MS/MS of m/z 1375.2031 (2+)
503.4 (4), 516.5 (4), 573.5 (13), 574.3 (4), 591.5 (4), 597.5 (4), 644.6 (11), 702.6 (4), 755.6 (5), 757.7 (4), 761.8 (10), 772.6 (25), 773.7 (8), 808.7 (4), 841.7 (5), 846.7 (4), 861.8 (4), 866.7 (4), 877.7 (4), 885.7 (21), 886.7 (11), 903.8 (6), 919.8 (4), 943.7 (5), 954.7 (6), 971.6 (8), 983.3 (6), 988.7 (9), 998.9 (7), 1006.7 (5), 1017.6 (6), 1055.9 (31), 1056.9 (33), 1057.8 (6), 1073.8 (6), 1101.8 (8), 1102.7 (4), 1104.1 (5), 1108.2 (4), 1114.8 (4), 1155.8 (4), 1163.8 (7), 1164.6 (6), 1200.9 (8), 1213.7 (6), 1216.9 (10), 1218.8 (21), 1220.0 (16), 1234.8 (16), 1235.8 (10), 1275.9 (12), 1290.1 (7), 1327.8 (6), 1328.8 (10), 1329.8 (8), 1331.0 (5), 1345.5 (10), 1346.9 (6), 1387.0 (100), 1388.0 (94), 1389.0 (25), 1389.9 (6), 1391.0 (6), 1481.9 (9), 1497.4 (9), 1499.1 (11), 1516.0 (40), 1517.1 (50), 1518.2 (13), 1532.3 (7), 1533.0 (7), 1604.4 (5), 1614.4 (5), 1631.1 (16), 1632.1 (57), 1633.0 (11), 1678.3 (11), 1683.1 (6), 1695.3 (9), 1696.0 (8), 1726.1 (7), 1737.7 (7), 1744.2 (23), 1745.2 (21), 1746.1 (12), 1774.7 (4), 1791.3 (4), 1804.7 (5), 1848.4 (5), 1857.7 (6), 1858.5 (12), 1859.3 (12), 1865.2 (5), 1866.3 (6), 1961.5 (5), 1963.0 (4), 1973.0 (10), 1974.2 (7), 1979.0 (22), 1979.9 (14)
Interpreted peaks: 516.5: y4 | 573.5: y5 | 644.6: y6 | 772.6: y7 | 885.7: y8 | 998.9: y9 | 1055.9: y10 | 1218.8: y11 | 1387.0: y13 | 1516.0: y14 | 1631.1: y15 | 1744.2: y16 | 503.4: b5 | 1006.7: b9 | 1234.8: b11 | 755.6: y7-17 | 1200.9: y11-18 | 1726.1: y16-18 | 988.7: b9-18 | 1101.8: b10-18 | 1346.9: b12-17 | 773.7: y7 13C | 886.7: y8 13C | 1220.0: y11 13C | 1235.8: b11 13C | 1388.0: y13 13C | 1745.2: y16 13C
Ranking: {"SLSQSFENLLDEPAYGLIQAGLLDR": "secure, 99%"}
Modified residues: none; Theoretical neutral mass: 2748.3970 Da; Mass error: -2.0 ppm; Bond coverage: 13 of 24; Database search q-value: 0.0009; Protein: TBC1 domain family member 15 (TBC1D15, Q8TC07); Protein's organism: Homo sapiens; Observed mass: 2748.392 Da

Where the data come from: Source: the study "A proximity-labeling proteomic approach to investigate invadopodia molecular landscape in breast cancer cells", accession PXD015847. Sample organism: Homo sapiens. BioID proximity biotinylation was used to map the in-cell neighbours of the invadopodia protein Tks5 in MDA-MB-231 breast cancer cells seeded on gelatin. Biotinylated proteins captured from cells expressing full-length Tks5-BirA*, PX-domain-deleted Tks5-BirA* (short form, not localized to invadopodia) or BirA* alone were compared by label-free quantification, with biological duplicates each injected three times. Recorded for this sample: strain: MDA-MB-231; material: cells; extract: avidin pulldown of biotinylated proteins. Digested with trypsin. Instrument: LTQ Orbitrap Velos. Fragment tolerance: 0.5 m/z.